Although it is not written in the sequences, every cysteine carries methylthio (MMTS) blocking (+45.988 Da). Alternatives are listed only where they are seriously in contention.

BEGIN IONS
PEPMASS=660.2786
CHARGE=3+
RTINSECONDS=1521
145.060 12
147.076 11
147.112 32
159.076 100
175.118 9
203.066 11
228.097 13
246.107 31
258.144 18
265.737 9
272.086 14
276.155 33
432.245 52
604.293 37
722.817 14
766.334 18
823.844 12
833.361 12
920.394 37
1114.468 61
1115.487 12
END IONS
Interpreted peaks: 145.060 GS internal | 147.112 y1 | 159.076 b2 | 203.066 SD internal | 228.097 b3-H2O | 246.107 b3 | 258.144 y2-H2O | 276.155 y2 | 432.245 y4 | 604.293 y6 | 722.817 y15++ | 766.334 y16++ | 823.844 y17++ | 833.361 y8 | 920.394 y9 | 1114.468 y11
Assignment: TGSSDSSGSVGHSNDGDGVEK
P(correct): 99%
Other possibilities: n/a
Mods: none; Mass error: -0.4 ppm; Source protein: Postreplication repair E3 ubiquitin-protein ligase RAD18 (RAD18, P10862); Location: 408-428; Observed mass: 1977.814 Da; Order not shown by the fragments: T1-G2, S7-V10, G11-H12, N14-D15, G16-D17, G18-V19

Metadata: The specimen is from Saccharomyces cerevisiae. The digesting enzyme was trypsin. The instrument used was Q Exactive.